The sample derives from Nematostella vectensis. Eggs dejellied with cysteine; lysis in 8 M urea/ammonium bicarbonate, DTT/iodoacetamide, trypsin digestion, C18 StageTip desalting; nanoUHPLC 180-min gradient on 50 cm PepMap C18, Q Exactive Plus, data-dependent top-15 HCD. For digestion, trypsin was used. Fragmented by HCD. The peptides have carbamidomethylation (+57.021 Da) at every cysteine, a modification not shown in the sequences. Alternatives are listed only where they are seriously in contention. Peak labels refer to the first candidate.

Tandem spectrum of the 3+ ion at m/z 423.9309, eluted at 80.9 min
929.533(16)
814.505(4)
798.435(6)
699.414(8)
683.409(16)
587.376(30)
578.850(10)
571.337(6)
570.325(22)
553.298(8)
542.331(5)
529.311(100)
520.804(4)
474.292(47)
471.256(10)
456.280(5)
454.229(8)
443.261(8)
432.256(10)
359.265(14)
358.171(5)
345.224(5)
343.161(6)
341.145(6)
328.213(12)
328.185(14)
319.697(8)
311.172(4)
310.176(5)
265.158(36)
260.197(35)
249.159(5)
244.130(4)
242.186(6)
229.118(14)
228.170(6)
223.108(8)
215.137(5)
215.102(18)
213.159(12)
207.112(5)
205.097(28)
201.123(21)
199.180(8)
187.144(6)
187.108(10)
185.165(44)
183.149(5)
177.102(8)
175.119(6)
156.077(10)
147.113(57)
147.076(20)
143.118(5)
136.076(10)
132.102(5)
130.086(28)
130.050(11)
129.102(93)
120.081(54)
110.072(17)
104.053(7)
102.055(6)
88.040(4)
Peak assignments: Imm-D 88.04 | y1-H2O 129.10 | y1-NH3 130.09 | y1 147.11 | a2 185.17 | internal DV-CO 187.11 | internal LD-CO 201.12 | b2 213.16 | internal DV 215.10 | internal VK 228.17 | internal LD 229.12 | y2-H2O 242.19 | internal KD 244.13 | y2 260.20 | internal LDV 328.19 | internal DNL 343.16 | internal KDN 358.17 | y3 359.27 | b4 456.28 | internal KDNL 471.26 | y4 474.29 | y9-NH3^2+ 520.80 | y9^2+ 529.31 | a5 542.33 | b5-NH3 553.30 | b5 570.33 | y10^2+ 578.85 | y5 587.38 | b6 683.41 | y7 814.51 | y8 929.53
Best hit: LVKDNLLDVIK
Conf.: confident, 99%
Mods: none | Elemental formula: C58H104N14O17 | Calculated monoisotopic mass: 1268.7704 Da | Precursor mass error: +0.4 ppm | Share of listed intensity explained: 66% | Bond coverage: 10 of 10 | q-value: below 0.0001 | Source protein: 6-phosphogluconolactonase (NEMVEDRAFT_v1g160554, A7RMK1) | Protein positions: 87-97 | Species: Nematostella vectensis | Measured neutral mass: 1268.771 Da | Order taken from the database: none